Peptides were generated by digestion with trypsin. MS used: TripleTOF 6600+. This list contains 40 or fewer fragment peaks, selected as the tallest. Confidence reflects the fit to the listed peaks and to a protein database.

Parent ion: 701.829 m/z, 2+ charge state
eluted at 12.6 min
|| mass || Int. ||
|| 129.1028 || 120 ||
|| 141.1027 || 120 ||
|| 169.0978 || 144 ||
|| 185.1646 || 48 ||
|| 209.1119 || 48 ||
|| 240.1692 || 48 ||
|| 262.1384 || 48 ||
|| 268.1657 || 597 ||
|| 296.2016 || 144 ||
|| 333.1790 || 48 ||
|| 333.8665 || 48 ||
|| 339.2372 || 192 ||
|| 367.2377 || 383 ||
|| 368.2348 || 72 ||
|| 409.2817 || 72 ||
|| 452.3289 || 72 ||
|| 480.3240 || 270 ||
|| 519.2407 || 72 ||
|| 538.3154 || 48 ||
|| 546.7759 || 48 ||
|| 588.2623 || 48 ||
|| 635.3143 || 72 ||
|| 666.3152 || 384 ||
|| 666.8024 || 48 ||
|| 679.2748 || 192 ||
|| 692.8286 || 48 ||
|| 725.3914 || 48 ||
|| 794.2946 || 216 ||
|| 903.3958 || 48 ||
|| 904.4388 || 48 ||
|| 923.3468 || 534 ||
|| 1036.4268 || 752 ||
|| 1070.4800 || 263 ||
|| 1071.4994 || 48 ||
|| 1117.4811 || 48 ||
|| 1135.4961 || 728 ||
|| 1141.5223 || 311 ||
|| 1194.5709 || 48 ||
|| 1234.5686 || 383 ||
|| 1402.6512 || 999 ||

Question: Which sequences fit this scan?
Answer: APVVIEDC[Carbamidomethyl]GEAKD
Posterior probability: 99%

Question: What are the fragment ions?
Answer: 141.1027 -> a_2, 169.0978 -> b_2, 240.1692 -> a_3, 262.1384 -> y_2, 268.1657 -> b_3, 333.1790 -> y_3, 367.2377 -> b_4, 409.2817 -> int(PVVI), 480.3240 -> b_5, 519.2407 -> y_5, 635.3143 -> b_12++, 666.3152 -> y_12++, 679.2748 -> y_6, 692.8286 -> parent-H2O++, 794.2946 -> y_7, 923.3468 -> y_8, 1036.4268 -> y_9, 1070.4800 -> b_10, 1117.4811 -> y_10-H2O, 1135.4961 -> y_10, 1141.5223 -> b_11, 1234.5686 -> y_11, 1402.6512 -> parent

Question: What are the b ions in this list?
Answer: b2, b3, b4, b5, b10, b11 and b12.

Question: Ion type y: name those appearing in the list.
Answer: y2, y3, y5, y6, y7, y8, y9, y10, y11 and y12.

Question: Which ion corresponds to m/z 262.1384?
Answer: m/z 262.1384 represents y_2, namely the last 2 residues (KD), charge 1+.

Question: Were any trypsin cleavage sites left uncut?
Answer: 1, after K12.